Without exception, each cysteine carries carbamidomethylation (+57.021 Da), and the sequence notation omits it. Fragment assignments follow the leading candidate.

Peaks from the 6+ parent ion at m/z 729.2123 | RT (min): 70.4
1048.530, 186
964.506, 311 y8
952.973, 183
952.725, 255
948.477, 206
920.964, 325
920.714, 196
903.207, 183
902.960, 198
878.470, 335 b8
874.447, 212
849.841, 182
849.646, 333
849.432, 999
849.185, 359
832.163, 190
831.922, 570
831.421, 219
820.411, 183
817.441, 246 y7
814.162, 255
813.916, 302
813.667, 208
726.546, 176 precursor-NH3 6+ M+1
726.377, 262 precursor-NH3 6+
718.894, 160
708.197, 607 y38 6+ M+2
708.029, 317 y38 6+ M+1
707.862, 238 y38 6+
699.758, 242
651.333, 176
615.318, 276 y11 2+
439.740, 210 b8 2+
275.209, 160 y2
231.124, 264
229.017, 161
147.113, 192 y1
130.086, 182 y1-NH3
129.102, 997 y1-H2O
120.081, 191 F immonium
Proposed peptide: KHALLEADVAAHQDRIDGITIQARQFQDAGHFDAENIKK (60%)
Neutral mass: 4369.230 Da

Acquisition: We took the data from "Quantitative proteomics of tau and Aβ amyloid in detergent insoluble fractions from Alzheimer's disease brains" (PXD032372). The sample is from Homo sapiens. Sample conditions: material: frontal cortex; clinical group: Alzheimer's disease. Protease: Lys-N. Instrument used: Orbitrap Eclipse. Fragmentation used: HCD.